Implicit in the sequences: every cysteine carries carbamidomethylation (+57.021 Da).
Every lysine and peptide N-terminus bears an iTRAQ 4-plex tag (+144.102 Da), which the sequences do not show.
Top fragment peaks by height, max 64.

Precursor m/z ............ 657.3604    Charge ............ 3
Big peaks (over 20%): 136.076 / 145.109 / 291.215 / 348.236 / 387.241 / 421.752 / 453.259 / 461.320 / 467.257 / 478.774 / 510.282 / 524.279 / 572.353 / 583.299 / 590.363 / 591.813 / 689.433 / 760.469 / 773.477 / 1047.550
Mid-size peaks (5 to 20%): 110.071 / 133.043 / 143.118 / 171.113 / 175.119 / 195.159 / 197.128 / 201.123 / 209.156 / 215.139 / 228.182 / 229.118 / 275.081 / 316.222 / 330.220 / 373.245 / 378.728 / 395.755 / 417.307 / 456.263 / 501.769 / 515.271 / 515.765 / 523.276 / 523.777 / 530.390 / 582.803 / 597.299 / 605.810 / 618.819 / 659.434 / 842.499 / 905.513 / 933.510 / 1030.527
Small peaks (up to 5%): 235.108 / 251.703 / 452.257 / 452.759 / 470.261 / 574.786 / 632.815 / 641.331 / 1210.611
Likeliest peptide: KLENCNYAVELGK
Estimated confidence: 70%
Other possibilities: KIENCNYAVELGK (30%)
Leucine and isoleucine cannot be told apart here.
Annotation for the leading candidate: 524.279 is b6++ | 348.236 is y2+ | 461.320 is y3+ | 590.363 is y4+ | 291.215 is y1+ | 136.076 is imm(Y) | 467.257 is b5++ | 689.433 is y5+ | 1047.550 is b6+ | 387.241 is b4++ | 572.353 is y4-H2O+ | 145.109 is tag ion | 773.477 is b4+ | 760.469 is y6+ | 510.282 is y8-H2O++ | 605.810 is b7++ | 330.220 is b3++ | 515.765 is b6-NH3++ | 659.434 is b3+ | 133.043 is imm(C(cam)) | 143.118 is int. AV-CO | 209.156 is b1++ | 417.307 is b1+ | 229.118 is int. VE | 597.299 is b7-NH3++ | 171.113 is int. AV | 275.081 is int. NC | 905.513 is y7-H2O+ | 530.390 is b2+ | 933.510 is b5+ | 201.123 is int. VE-CO | 515.271 is b6-H2O++ | 378.728 is b4-NH3++ | 1030.527 is b6-NH3+ | 632.815 is b8-NH3++ | 235.108 is int. YA | 641.331 is b8++ | 1210.611 is b7+

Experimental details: This one is from Mus musculus. Sample details: material: sperm; itraq mix: Cmtm4 knockout and wild type. The protease used was trypsin. Instrument of acquisition: Q Exactive.